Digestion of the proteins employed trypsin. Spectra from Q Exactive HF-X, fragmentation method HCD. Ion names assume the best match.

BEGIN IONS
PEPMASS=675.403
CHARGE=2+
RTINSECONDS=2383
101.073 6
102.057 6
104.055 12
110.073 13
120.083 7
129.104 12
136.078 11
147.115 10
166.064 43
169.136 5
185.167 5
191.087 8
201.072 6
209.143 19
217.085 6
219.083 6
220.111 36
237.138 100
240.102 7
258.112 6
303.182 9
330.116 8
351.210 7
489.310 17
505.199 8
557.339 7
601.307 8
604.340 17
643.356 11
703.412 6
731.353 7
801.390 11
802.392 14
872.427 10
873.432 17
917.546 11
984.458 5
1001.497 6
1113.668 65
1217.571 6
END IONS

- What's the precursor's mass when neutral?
  The calculation (m/z − 1.00728) × 2 returns 1348.791 Da.

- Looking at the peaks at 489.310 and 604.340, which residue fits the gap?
  The peaks are 115.030 apart, matching asparagine (N) with deamidation with residue mass 115.027.

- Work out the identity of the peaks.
  y1 +K at 147.115 | y4 +TLQ at 489.310 | y5 +N(+0.98) at 604.340 | y6 +V at 703.412 | y8 +TL at 917.546 | y10 +PV at 1113.668 | y10^2 at 557.339 | b2 +VH at 237.138 | y1-H2O at 129.104 | a2 at 209.143 | int N(+0.98)T at 217.085 | immonium Q at 101.073 | immonium H at 110.073

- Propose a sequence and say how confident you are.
  VHPVTLVN(+0.98)TLQK
ID confidence: very high, 98%